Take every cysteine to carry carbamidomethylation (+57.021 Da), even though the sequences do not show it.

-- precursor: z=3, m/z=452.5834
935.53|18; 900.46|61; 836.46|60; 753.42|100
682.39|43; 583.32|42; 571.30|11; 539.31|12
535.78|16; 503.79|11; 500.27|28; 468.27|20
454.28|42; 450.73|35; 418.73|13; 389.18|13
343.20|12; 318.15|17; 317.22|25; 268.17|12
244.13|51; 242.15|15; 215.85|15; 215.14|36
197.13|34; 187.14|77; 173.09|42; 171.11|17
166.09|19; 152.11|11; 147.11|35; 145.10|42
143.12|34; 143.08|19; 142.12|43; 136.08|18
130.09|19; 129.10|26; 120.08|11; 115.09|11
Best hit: ITAAVM(+15.99)AVEHGLK
Assignment confidence: very high, 99%
Formula: C59H102N16O18S; Calculated mass: 1354.7279 Da; Mass error: +0.4 ppm; Share of listed intensity explained: 90%; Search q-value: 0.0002; Measured neutral mass: 1354.728 Da
Ions assigned: 115.09 -> AA-CO internal, 129.10 -> y1-H2O, 130.09 -> y1-NH3, 143.08 -> AA internal, 143.12 -> AV-CO internal, 145.10 -> TA-CO internal, 147.11 -> y1, 171.11 -> AV internal, 173.09 -> TA internal, 187.14 -> a2, 197.13 -> b2-H2O, 215.14 -> b2, 242.15 -> AAV internal, 244.13 -> TAA internal, 268.17 -> b3-H2O, 317.22 -> y3, 318.15 -> AVM(+15.99) internal, 343.20 -> TAAV internal, 389.18 -> AAVM(+15.99) internal, 418.73 -> y8-CH4SO++, 450.73 -> y8++, 454.28 -> y4, 468.27 -> y9-CH4SO++, 500.27 -> y9++, 503.79 -> y10-CH4SO++, 535.78 -> y10++, 539.31 -> y11-CH4SO++, 571.30 -> y11++, 583.32 -> y5, 682.39 -> y6, 753.42 -> y7, 836.46 -> y8-CH4SO, 900.46 -> y8, 935.53 -> y9-CH4SO

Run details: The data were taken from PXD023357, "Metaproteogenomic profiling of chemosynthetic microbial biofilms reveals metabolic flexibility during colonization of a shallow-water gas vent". Proteins extracted in Laemmli buffer with DTT, sonication, 95 °C, then urea; SDS-PAGE in-gel tryptic digest; label-free nanoLC-MS/MS on C18 with Q Exactive HF, data-dependent top-20 HCD; X!Tandem search against metagenomes. Sample conditions: organism: microbial mat metagenome (Epsilon- and Gammaproteobacteria); material: filamentous microbial biofilm; setting: shallow-water marine gas vent, about 3 m depth; extract: total protein, Laemmli buffer and urea, in-gel trypsin digest; method: label-free nanoLC-MS/MS, C18, Q Exactive HF, data-dependent acquisition. The peptides come from proteins digested with trypsin.